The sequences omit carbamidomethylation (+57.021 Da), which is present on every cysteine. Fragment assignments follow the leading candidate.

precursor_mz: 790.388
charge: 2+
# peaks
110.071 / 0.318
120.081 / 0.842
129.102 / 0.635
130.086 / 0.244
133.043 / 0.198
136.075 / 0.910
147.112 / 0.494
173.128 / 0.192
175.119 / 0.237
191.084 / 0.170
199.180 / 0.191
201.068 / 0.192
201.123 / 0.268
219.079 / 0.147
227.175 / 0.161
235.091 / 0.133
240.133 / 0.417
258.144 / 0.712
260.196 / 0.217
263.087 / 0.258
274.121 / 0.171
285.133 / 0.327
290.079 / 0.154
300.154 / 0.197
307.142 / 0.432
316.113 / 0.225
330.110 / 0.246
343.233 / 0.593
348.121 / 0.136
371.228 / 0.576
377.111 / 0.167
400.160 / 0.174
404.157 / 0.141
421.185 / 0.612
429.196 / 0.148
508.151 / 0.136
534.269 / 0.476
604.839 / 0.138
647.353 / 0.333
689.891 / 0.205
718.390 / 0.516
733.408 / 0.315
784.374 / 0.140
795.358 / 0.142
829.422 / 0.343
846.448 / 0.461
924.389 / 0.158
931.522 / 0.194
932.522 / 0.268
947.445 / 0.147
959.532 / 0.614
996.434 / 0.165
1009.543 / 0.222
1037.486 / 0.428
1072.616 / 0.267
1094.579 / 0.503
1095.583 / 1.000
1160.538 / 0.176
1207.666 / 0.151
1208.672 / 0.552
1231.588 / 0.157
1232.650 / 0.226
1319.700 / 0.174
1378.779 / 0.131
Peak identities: 147.112 y1; 307.142 y2; 421.185 y3; 534.269 y4; 647.353 y5; 718.390 y6; 846.448 y7; 959.532 y8; 1072.616 y9; 1232.650 y10; 219.079 b2; 348.121 b3; 508.151 b4; 129.102 y1-18; 130.086 y1-17; 404.157 y3-17; 829.422 y7-17; 201.068 b2-18; 330.110 b3-18; 191.084 a2; 377.111 int(SEC); 133.043 Imm-C(cam)
Putative peptide: MSECLLQALLNCK
Assignment confidence: very high, 99%
Modifications: only the fixed ones; Chemical formula: C65H114N18O21S3; Intensity explained: 36%; Bond coverage: 11 of 12; Species: Mus musculus; Observed mass: 1578.761 Da; Order not shown by the fragments: M1-S2

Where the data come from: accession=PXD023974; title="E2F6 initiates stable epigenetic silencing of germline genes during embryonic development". The sample under study is from Mus musculus. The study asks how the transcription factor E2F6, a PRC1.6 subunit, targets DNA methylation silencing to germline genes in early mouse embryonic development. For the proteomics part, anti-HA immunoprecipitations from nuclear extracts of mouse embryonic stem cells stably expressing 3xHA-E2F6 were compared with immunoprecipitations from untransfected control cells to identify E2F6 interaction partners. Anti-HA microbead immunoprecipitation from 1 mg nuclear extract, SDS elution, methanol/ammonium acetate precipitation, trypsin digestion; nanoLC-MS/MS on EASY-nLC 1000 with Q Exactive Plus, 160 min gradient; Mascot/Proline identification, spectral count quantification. Recorded for this sample: strain: E14TG2a embryonic stem cells; material: nuclear extract; genotype: control (no tagged E2F6); treatment: anti-HA immunoprecipitation. Instrument = Q Exactive Plus.